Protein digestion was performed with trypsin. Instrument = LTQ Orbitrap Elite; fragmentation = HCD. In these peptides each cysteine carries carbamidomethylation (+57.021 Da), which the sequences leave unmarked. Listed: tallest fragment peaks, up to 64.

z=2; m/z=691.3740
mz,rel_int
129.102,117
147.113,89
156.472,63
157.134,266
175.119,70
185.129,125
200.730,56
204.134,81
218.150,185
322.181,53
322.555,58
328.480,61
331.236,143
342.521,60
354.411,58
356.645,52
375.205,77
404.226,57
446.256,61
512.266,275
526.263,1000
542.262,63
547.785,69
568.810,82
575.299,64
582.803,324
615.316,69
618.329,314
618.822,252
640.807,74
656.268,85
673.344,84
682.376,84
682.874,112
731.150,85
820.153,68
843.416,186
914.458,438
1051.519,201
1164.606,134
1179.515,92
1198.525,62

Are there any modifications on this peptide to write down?
None to report.

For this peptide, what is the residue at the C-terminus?
K, that is, lysine.

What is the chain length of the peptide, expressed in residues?
Residues: 12.

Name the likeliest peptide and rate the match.
ITREDVEAHLAK 0.99

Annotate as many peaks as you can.
147.113 = y1 +K, 218.150 = y2 +A, 331.236 = y3 +L, 615.316 = b5, 843.416 = b7 +VE, 914.458 = b8 +A, 1051.519 = b9 +H, 526.263 = b9++, 1164.606 = b10 +L, 582.803 = b10++, 618.329 = b11++ +A, 129.102 = y1-H2O, 575.299 = y10-H2O++, 682.376 = prec-H2O++, 682.874 = prec-NH3++, 157.134 = internal LA-CO, 185.129 = internal LA

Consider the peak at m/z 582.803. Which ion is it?
Assignment for m/z 582.803: b10++, i.e. the first 10 residues (ITREDVEAHL), charge 2+.

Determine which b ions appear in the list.
b5, b7, b8, b9, b10 and b11.